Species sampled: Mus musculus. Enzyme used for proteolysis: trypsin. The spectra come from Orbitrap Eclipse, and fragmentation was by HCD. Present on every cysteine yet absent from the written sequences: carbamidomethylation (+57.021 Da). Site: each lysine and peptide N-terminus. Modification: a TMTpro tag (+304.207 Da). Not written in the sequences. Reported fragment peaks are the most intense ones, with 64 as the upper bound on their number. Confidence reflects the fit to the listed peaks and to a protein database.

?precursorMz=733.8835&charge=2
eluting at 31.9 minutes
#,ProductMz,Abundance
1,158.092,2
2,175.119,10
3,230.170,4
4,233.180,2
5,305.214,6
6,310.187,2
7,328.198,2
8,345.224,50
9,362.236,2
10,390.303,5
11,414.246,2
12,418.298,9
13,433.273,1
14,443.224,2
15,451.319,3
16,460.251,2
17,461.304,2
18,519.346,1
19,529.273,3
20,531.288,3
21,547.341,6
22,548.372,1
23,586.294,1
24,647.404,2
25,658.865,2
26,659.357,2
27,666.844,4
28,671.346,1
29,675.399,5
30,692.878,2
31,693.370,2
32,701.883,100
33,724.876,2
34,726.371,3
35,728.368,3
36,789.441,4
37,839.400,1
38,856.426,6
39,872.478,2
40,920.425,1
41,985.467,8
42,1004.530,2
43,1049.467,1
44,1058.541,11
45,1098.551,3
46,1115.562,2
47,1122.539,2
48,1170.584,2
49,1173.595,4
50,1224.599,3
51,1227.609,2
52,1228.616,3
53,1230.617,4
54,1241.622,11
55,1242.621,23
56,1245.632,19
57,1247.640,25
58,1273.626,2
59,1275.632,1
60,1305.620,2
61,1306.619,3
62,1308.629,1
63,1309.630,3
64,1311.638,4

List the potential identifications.
LEQGGM[+15.9949]ADGLR - confident

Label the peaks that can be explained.
175.119 = y(1) | 345.224 = y(3) | 460.251 = y(4) | 531.288 = y(5) | 920.425 = y(9) | 1049.467 = y(10) | 418.298 = b(1) | 547.341 = b(2) | 675.399 = b(3) | 789.441 = b(5) | 1122.539 = b(8) | 158.092 = y(1)-NH3 | 328.198 = y(3)-NH3 | 443.224 = y(4)-NH3 | 671.346 = y(7)-CH4SO | 728.368 = y(8)-CH4SO | 856.426 = y(9)-CH4SO | 985.467 = y(10)-CH4SO | 872.478 = b(6)-CH4SO | 1058.541 = b(8)-CH4SO | 1115.562 = b(9)-CH4SO | 390.303 = a(1) | 519.346 = a(2) | 647.404 = a(3) | 701.883 = prec-CH4SO(2+) | 724.876 = prec-H2O(2+) | 305.214 = intact tag

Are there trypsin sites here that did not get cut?
Zero.

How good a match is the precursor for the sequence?
By calculation the m/z is 733.8833, which means an error of +0.3 ppm.

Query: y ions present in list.
y1, y3, y4, y5, y9 and y10.

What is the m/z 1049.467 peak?
The ion observed at m/z 1049.467 is y(10). It represents the last 10 residues (EQGGMADGLR), charge 1+.